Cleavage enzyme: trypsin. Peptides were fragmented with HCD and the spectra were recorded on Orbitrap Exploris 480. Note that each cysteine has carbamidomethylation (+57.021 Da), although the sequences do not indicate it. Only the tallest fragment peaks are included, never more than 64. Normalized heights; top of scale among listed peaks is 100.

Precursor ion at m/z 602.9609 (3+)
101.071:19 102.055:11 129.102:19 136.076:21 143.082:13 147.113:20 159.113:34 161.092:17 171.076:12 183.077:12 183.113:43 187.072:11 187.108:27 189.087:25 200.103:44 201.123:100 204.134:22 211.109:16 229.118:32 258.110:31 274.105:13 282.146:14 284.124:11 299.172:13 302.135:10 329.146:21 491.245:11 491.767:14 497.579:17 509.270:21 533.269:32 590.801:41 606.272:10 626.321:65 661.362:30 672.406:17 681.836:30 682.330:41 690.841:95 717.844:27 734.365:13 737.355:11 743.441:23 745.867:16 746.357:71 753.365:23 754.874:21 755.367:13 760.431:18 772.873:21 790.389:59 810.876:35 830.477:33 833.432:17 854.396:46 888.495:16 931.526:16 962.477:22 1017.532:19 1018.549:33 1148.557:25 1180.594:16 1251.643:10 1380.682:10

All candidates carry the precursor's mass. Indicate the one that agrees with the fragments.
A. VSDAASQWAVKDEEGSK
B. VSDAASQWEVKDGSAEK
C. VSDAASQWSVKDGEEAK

Pick B, VSDAASQWEVKDGSAEK. The number of matched b and y ions is 10 for A, 14 for B and 10 for C.

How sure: 0.90
Explained peaks:
- immonium Q, 101.071
- immonium E, 102.055
- y1-H2O, 129.102
- y1, 147.113
- a2, 159.113
- b2, 187.108
- internal DAA, 258.110
- internal SDA, 274.105
- b3-H2O, 284.124
- b3, 302.135
- y5, 491.245
- y6, 606.272
- y12 2+, 682.330
- y13 2+, 717.844
- y7, 734.365
- y14 2+, 753.365
- y15 2+, 810.876
- y8, 833.432
- y16 2+, 854.396
- y9, 962.477
- y10, 1148.557
Likely also present: STSTSAANALVGK, charge 2, m/z 603.82; its peaks: b2 189.087, y2 204.134, y7 672.406, y8 743.441, y9 830.477, y11 1018.549